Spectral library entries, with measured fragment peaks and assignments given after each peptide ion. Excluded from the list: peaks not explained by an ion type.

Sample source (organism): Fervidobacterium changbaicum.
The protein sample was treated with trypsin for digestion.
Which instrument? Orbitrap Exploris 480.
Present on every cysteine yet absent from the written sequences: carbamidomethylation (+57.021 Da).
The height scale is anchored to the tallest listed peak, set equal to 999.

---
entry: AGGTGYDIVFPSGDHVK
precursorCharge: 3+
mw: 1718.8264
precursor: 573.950
mzs: [120.081, 129.066, 129.102, 131.081, 136.075, 159.076, 336.119, 370.189, 383.238, 494.198, 555.290, 593.264, 622.250, 642.319, 717.317, 721.353, 735.325, 739.372, 886.441, 985.516]
intensities: [999, 125, 151, 63, 317, 61, 75, 191, 85, 151, 74, 160, 99, 181, 134, 79, 75, 660, 252, 81]
ann: ["Imm-F", "b2", "y1-18", "internal-GT-28", "Imm-Y", "internal-GT", "internal-GYD", "y7^2", "y3", "internal-PSGDH", "y5", "internal-PSGDHV", "b7", "y6", "b8-18", "y7-18", "b8", "y7", "y8", "y9"]
Conf.: 99%

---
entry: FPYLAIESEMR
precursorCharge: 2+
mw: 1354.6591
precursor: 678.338
mzs: [120.080, 136.075, 175.119, 217.133, 233.128, 245.127, 249.159, 261.123, 277.154, 306.160, 374.207, 408.191, 445.243, 522.235, 604.801, 651.272, 764.358, 835.395, 948.479, 1111.538, 1208.587]
intensities: [670, 714, 210, 301, 434, 369, 126, 476, 66, 191, 235, 193, 105, 207, 169, 314, 405, 999, 965, 614, 87]
ann: ["Imm-F", "Imm-Y", "y1", "a2", "internal-PY-28", "b2", "internal-YL-28", "internal-PY", "internal-YL", "y2", "internal-PYL", "b3", "internal-PYLA", "y4", "y10^2", "y5", "y6", "y7", "y8", "y9", "y10"]
Conf.: 99%

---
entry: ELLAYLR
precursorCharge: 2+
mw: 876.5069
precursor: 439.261
mzs: [136.076, 157.134, 158.093, 175.119, 185.128, 215.139, 225.124, 235.107, 243.134, 288.202, 338.207, 348.192, 451.266, 522.304, 635.389]
intensities: [472, 143, 93, 384, 128, 734, 96, 148, 227, 188, 157, 142, 536, 999, 699]
ann: ["Imm-Y", "internal-LA-28", "y1-17", "y1", "internal-LA", "a2", "b2-18", "internal-AY", "b2", "y2", "b3-18", "internal-LAY", "y3", "y4", "y5"]
Conf.: 98%

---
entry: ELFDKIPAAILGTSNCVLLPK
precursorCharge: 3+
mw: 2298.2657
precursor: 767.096
mzs: [120.081, 129.102, 147.113, 215.139, 226.155, 240.134, 243.134, 244.165, 353.219, 357.250, 470.337, 493.271, 633.331, 728.396, 746.409, 914.494, 930.513, 967.525, 985.534, 1031.562, 1070.573, 1080.602, 1088.577, 1098.618, 1183.638, 1201.658]
intensities: [140, 241, 147, 216, 139, 124, 127, 999, 95, 260, 99, 83, 66, 153, 284, 62, 174, 191, 610, 110, 151, 99, 431, 355, 85, 107]
ann: ["Imm-F", "y1-18", "y1", "a2", "y2-18", "internal-PAA", "b2", "y2", "internal-IPAA", "y3", "y4", "b9^2", "b5", "b6-18", "b6", "b8", "y8", "b9-18", "b9", "y9", "y10-18", "b10-18", "y10", "b10", "y11-18", "y11"]
Conf.: 99%

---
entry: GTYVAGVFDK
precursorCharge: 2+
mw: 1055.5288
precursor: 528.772
mzs: [120.081, 129.102, 130.086, 131.081, 136.076, 141.065, 147.113, 159.076, 171.113, 228.134, 235.144, 262.141, 263.139, 304.129, 322.139, 409.206, 508.274, 565.299, 636.334, 735.401, 898.465]
intensities: [208, 161, 85, 86, 999, 43, 130, 79, 44, 93, 240, 128, 83, 203, 46, 162, 27, 161, 450, 200, 74]
ann: ["Imm-F", "y1-18", "y1-17", "a2", "Imm-Y", "b2-18", "y1", "b2", "internal-VA", "internal-VAG", "internal-YV-28", "y2", "internal-YV", "b3-18", "b3", "y3", "y4", "y5", "y6", "y7", "y8"]
Conf.: 99%